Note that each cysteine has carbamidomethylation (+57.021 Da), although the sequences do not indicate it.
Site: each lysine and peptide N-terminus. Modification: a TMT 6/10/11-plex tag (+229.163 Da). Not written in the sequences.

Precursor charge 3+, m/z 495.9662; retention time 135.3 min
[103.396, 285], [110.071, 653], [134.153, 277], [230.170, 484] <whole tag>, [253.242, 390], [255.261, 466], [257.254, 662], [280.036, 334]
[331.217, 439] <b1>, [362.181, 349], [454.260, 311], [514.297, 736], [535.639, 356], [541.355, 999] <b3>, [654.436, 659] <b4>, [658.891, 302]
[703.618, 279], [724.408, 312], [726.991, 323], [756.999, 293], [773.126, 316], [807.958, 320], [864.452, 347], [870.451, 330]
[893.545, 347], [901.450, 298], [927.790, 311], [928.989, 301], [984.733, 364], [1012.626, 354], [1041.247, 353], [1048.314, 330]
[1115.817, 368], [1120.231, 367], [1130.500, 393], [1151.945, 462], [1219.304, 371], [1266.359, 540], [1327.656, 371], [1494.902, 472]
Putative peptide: TPILIATDVASR (90%)
PTMs: only the fixed ones | Elemental formula: C63[13C]4H117N16[15N]O20 | Calculated monoisotopic mass: 1484.8765 Da | Matched intensity: 16% | Bond coverage: 3 of 11 | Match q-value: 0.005 | Stretches of unproven order: P2-I3, I5-R12

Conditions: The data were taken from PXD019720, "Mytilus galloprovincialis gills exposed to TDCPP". Species sampled: Mytilus galloprovincialis. The sample: run type: fraction series; material: gills; mixed conditions: control, solvent control (acetone) and TDCPP 10 µg/L at 7 and 28 days; extract: high pH reversed-phase peptide fraction; fraction: fraction 6. Proteins were subjected to digestion with trypsin. The spectra were recorded on LTQ Orbitrap Elite.